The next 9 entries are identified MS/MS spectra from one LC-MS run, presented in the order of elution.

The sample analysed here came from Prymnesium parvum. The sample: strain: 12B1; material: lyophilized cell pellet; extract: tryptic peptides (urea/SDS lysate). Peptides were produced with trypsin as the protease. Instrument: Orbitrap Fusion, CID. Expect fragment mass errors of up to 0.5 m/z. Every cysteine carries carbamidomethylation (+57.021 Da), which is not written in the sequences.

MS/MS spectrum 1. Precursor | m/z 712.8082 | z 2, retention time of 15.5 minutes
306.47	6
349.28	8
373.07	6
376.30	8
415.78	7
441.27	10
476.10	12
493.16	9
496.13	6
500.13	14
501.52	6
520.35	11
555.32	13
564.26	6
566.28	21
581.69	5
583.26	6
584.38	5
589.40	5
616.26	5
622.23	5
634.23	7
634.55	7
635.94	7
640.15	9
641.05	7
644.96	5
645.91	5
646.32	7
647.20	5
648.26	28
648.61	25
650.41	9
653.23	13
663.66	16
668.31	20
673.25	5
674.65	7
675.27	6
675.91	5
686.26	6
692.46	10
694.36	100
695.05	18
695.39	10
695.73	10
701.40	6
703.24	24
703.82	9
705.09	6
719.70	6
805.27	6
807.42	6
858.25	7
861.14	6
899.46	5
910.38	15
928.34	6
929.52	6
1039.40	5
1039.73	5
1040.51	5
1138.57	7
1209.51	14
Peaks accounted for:
m/z 564.26: y4
m/z 692.46: y5
m/z 910.38: y7
m/z 1039.40: y8
m/z 520.35: y8(2+)
m/z 1138.57: y9
m/z 1209.51: y10
m/z 675.27: y5-17
m/z 703.82: parent-18(2+)
Top hit: SQAVEM[+15.9949]AQCEQK
Estimated probability: 90%

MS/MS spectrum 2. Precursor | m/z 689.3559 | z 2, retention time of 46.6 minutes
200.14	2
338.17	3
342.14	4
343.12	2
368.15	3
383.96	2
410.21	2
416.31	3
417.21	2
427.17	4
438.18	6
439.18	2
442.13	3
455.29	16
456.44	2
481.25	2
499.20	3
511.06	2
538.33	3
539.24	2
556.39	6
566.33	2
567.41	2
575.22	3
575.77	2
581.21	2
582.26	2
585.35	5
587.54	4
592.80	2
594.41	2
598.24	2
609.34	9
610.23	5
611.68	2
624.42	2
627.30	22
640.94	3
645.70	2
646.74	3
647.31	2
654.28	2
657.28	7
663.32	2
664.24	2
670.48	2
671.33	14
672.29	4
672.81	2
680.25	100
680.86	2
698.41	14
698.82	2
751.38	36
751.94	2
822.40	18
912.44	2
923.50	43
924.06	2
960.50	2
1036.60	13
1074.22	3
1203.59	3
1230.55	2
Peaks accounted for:
m/z 338.17: y2
m/z 751.38: y7
m/z 822.40: y8
m/z 923.50: y9
m/z 1036.60: y10
m/z 342.14: b4
m/z 455.29: b5
m/z 556.39: b6
m/z 627.30: b7
m/z 698.41: b8
m/z 1203.59: b13
m/z 438.18: b5-17
m/z 538.33: b6-18
m/z 609.34: b7-18
m/z 427.17: a5
m/z 439.18: b5-17 iso1
m/z 456.44: b5 iso1
Top hit: AAAQITAAPSSAYR
Estimated probability: 99%

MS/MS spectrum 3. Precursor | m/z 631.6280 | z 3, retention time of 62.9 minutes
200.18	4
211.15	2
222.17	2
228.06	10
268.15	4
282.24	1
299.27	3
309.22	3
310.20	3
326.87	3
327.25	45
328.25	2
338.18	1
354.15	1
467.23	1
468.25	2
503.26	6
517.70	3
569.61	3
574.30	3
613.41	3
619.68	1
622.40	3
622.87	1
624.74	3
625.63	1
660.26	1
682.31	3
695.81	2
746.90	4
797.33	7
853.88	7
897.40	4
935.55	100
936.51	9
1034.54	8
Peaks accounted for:
m/z 503.26: y4
m/z 574.30: y5
m/z 624.74: y10(2+)
m/z 682.31: y11(2+)
m/z 746.90: y12(2+)
m/z 797.33: y13(2+)
m/z 853.88: y14(2+)
m/z 897.40: y15(2+)
m/z 695.81: b12(2+)
m/z 228.06: y2-18
Top hit: VSLTEDPEREYAPCAR
Estimated probability: 90%

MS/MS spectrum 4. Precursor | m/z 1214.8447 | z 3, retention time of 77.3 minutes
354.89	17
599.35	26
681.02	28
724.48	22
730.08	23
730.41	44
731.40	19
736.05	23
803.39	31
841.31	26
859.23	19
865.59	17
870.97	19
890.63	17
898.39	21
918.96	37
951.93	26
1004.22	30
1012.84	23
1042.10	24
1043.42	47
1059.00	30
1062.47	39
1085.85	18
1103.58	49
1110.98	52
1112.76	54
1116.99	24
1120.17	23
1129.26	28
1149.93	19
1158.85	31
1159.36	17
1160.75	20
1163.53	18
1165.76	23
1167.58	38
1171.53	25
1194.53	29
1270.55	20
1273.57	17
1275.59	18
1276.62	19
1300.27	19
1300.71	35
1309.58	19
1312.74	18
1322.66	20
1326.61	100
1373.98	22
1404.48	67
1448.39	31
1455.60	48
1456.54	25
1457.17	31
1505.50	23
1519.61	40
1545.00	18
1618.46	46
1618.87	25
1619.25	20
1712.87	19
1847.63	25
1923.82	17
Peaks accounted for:
m/z 730.41: y6
m/z 859.23: y7
m/z 1103.58: y9
m/z 1275.59: y11
m/z 1404.48: y12
m/z 1519.61: y13
m/z 1618.46: y14
m/z 1847.63: y16
m/z 1158.85: y21(2+)
m/z 1300.71: y24(2+)
m/z 1043.42: b8
m/z 1326.61: b11
m/z 1455.60: b12
m/z 599.35: b16(3+)
m/z 1012.84: b18(2+)
m/z 1062.47: b19(2+)
m/z 1120.17: b20(2+)
m/z 1270.55: b23(2+)
m/z 1457.17: b26(2+)
m/z 1505.50: b27(2+)
m/z 1149.93: y21-18(2+)
m/z 1194.53: b10-17
m/z 1309.58: b11-17
m/z 1110.98: b20-18(2+)
m/z 841.31: y7-18 or b15(2+)
m/z 898.39: b16(2+) or b7-17
m/z 1004.22: b27(3+) or b18-18(2+)
m/z 731.40: y6 iso1
m/z 1456.54: b12 iso1
Top hit: EEWDKLNKPADEPAGDNDVDEGDDEEPEKDEL
Estimated probability: 90%

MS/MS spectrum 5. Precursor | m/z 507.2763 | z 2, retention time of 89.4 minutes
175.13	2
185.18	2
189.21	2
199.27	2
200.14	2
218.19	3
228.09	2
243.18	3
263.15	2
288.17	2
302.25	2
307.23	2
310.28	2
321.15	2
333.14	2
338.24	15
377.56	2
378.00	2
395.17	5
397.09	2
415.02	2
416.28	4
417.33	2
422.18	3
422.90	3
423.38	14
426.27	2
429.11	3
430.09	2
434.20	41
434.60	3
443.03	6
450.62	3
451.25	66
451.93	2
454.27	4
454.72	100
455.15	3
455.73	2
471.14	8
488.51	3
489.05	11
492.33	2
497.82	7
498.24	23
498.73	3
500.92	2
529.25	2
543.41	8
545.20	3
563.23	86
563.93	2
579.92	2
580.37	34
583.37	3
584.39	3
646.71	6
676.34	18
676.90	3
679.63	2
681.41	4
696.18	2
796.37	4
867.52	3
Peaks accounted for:
m/z 218.19: y2
m/z 333.14: y3
m/z 434.20: y4
m/z 563.23: y5
m/z 676.34: y6
m/z 338.24: b3
m/z 451.25: b4
m/z 580.37: b5
m/z 681.41: b6
m/z 796.37: b7
m/z 867.52: b8
m/z 200.14: y2-18
m/z 416.28: y4-18
m/z 545.20: y5-18
m/z 321.15: b3-17
m/z 423.38: a4
m/z 498.24: parent-18(2+)
Top hit: [-17.0265]-QLLLETDAK
Estimated probability: 99%

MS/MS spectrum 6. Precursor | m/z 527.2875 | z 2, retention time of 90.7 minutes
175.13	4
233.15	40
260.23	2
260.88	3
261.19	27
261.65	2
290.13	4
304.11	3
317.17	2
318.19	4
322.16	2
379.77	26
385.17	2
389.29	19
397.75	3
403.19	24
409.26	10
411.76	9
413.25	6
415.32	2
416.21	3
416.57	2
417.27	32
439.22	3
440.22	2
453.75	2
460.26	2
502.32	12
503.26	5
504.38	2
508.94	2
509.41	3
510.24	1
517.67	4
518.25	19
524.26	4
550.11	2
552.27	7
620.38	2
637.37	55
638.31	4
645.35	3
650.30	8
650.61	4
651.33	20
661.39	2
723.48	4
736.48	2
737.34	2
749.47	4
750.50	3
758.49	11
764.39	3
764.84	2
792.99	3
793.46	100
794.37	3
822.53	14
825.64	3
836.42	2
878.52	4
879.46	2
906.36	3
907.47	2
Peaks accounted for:
m/z 175.13: y1
m/z 322.16: y2
m/z 409.26: y3
m/z 524.26: y4
m/z 637.37: y5
m/z 793.46: y7
m/z 453.75: y8(2+)
m/z 261.19: b2
m/z 318.19: b3
m/z 417.27: b4
m/z 645.35: b6
m/z 304.11: y2-18
m/z 233.15: a2
m/z 290.13: a3
m/z 389.29: a4
m/z 502.32: a5
m/z 518.25: parent-18(2+)
m/z 638.31: y5 iso1
m/z 794.37: y7 iso1
Top hit: FIGVIDSFR
Estimated probability: 99%

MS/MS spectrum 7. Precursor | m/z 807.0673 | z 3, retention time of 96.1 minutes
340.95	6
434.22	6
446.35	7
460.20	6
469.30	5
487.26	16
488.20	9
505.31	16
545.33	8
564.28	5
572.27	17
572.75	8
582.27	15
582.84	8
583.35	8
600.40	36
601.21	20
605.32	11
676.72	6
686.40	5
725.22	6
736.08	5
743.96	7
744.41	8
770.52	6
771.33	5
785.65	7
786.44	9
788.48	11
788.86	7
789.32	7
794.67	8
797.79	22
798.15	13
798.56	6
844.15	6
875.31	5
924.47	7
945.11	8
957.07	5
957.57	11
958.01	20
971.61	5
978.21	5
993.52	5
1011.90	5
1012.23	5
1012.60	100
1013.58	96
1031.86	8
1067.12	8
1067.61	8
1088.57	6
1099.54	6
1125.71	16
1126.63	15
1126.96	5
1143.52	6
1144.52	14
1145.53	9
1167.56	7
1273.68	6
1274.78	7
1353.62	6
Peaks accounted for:
m/z 572.27: y6
m/z 686.40: y7
m/z 785.65: y8
m/z 971.61: y10
m/z 1099.54: y11
m/z 958.01: y18(2+)
m/z 993.52: y19(2+)
m/z 1067.12: y20(2+)
m/z 434.22: b4
m/z 505.31: b5
m/z 924.47: b17(2+)
m/z 605.32: y12-18(2+)
m/z 487.26: b5-18
Top hit: NGDFAPSRFEAQQDAVNLLAGAK
Estimated probability: 90%

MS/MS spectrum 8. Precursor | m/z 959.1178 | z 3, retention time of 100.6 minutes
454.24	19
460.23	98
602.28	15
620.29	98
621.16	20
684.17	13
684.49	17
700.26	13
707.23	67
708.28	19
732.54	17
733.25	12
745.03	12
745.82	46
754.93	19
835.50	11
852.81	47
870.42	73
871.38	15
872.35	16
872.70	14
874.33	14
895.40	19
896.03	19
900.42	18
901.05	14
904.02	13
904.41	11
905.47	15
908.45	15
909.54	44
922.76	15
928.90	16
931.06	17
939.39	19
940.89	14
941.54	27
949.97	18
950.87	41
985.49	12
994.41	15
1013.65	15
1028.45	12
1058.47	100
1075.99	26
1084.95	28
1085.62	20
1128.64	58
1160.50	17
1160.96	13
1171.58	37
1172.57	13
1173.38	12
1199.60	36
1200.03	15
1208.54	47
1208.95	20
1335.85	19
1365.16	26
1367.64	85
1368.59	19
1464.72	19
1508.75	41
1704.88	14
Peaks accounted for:
m/z 460.23: y4
m/z 620.29: y5
m/z 707.23: y6
m/z 870.42: y7
m/z 1058.47: y9
m/z 1171.58: y10
m/z 1367.64: y12
m/z 684.49: y12(2+)
m/z 900.42: b8
m/z 1013.65: b9
m/z 1160.50: b10
m/z 1508.75: b13
m/z 754.93: b13(2+)
m/z 1704.88: b15
m/z 852.81: b15(2+)
m/z 909.54: b16(2+)
m/z 1084.95: b19(2+)
m/z 1128.64: b20(2+)
m/z 1208.54: b21(2+)
m/z 1365.16: b24(2+)
m/z 602.28: y5-18
m/z 939.39: y8-18
m/z 745.82: b13-18(2+)
m/z 1199.60: b21-18(2+)
m/z 621.16: y5 iso1
m/z 708.28: y6 iso1
m/z 871.38: y7 iso1
m/z 1172.57: y10 iso1
m/z 1368.59: y12 iso1
Top hit: MVAQGYHILFCTSPVLTSYSCPSEK
Estimated probability: 90%

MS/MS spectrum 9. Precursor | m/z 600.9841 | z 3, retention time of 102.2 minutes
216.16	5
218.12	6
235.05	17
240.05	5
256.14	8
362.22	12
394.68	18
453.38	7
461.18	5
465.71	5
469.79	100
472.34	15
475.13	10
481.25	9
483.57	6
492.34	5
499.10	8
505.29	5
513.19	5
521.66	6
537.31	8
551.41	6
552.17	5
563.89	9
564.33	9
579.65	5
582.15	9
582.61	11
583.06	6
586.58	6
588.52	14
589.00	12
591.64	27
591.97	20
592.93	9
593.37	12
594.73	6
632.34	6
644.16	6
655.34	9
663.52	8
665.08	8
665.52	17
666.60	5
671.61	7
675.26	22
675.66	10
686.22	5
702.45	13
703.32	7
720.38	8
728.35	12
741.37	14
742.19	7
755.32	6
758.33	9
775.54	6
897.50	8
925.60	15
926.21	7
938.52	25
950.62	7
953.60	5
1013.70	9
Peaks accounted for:
m/z 362.22: y3
m/z 475.13: y4
m/z 588.52: y5
m/z 675.26: y6
m/z 665.52: y13(2+)
m/z 758.33: y14(2+)
m/z 472.34: b4
m/z 1013.70: b10
m/z 563.89: b11(2+)
m/z 551.41: b5-18
Top hit: AITWPDNSGAISLISQK
Estimated probability: 90%